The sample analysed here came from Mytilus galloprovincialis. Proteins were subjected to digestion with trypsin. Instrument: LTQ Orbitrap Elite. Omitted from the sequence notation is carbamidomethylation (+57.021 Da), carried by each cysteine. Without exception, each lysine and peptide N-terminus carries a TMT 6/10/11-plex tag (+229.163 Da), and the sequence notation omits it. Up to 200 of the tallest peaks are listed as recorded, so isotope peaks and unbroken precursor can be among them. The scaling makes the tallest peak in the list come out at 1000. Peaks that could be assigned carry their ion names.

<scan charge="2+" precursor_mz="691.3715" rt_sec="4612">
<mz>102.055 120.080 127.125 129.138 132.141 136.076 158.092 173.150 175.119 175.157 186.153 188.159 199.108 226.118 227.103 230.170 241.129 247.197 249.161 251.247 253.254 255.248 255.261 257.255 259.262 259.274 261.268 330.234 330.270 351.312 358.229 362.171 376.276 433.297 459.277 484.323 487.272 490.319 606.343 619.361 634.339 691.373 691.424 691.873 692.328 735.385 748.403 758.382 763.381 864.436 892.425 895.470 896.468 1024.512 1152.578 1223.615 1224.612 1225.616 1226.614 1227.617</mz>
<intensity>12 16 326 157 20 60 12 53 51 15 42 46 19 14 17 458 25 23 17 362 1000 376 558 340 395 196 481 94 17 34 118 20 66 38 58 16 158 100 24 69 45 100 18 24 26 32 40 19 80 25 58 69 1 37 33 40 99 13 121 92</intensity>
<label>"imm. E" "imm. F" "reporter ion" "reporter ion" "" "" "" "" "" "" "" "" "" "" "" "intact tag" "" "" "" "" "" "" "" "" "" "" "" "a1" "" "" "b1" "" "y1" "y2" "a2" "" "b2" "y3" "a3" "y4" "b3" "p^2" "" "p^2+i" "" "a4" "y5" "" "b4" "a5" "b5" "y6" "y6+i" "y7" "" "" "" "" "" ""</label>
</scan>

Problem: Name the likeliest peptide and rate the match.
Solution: QEFEEGGK
Chance of being right: 0.99
Other candidates: none

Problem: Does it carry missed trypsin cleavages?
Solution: No missed cleavages.